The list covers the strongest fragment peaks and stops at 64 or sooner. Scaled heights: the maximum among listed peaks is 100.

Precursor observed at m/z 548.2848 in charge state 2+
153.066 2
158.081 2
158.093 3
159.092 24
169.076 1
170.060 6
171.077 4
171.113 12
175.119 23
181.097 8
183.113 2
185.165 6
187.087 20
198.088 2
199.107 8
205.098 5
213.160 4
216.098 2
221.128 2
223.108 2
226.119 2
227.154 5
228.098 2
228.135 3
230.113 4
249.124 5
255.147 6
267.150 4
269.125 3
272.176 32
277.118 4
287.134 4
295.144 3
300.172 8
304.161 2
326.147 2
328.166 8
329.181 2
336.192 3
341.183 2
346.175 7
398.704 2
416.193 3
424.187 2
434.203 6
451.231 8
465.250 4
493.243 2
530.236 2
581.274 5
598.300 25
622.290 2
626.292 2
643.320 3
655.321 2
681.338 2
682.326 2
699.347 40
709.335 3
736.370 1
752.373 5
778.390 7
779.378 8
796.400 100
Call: LWPTFFER (almost certain, 99%)
PTMs: none
Precursor mass error: +0.1 ppm
Intensity explained: 76%
Species: Homo sapiens
Order taken from the database: L1-W2
Explained peaks:
175.119  y1
304.161  y2
451.231  y3
598.300  y4
699.347  y5
796.400  y6
398.704  y6++
300.172  b2
158.093  y1-NH3
287.134  y2-NH3
434.203  y3-NH3
581.274  y4-NH3
681.338  y5-H2O
682.326  y5-NH3
778.390  y6-H2O
779.378  y6-NH3
272.176  a2
171.113  PT-CO internal
181.097  PT-H2O internal
199.107  PT internal
221.128  TF-CO internal
249.124  TF internal
267.150  FF-CO internal
277.118  FE internal
295.144  FF internal
328.166  PTF-H2O internal
346.175  PTF internal
424.187  FFE internal
493.243  PTFF internal
622.290  PTFFE internal
159.092  W immonium

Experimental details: Sample origin: Homo sapiens. Sample details: material: cells; extract: streptavidin pull-down of biotinylated proteins. Proteolytic enzyme: trypsin. Recorded on Q Exactive HF. These are deconvoluted peaks, so an ion of higher charge, the precursor included, can appear at its 1+ m/z.